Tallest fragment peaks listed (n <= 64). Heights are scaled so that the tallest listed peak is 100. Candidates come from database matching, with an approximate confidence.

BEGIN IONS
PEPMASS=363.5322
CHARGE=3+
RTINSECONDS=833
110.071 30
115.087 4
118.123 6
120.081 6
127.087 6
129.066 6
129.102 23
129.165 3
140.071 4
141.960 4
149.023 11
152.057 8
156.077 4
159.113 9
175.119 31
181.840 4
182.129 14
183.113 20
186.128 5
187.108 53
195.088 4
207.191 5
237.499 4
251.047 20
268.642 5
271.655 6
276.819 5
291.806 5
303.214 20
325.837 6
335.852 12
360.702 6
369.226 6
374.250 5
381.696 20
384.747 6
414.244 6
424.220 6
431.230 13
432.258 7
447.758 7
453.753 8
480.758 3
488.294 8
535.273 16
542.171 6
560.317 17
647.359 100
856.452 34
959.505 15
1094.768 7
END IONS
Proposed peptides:
#1 QVVDSRATGR (prob. 99%)
Mods: none | Elemental formula: C43H77N17O16 | Calculated mass: 1087.5734 Da | Mass error: +1.2 ppm | Explained intensity: 27% | Backbone bonds with an ion: 4 of 9 | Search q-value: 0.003 | Species: Homo sapiens | Order not fixed by the main ion series: Q1-V2, S5-G9
Marked peaks: 175.119 [y1]; 381.696 [y7++]; 424.220 [b4-H2O]; 431.230 [y8++]; 647.359 [y6]

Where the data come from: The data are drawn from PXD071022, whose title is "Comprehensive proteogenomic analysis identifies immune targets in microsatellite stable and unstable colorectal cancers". Origin (species): Homo sapiens. Experimental condition: material: primary tumor tissue (colon); clinical group: colorectal adenocarcinoma; extract: HLA class I peptides (W6/32 immunoprecipitation). The spectra come from peptides that were not subjected to protease digestion. Measured on Orbitrap Ascend.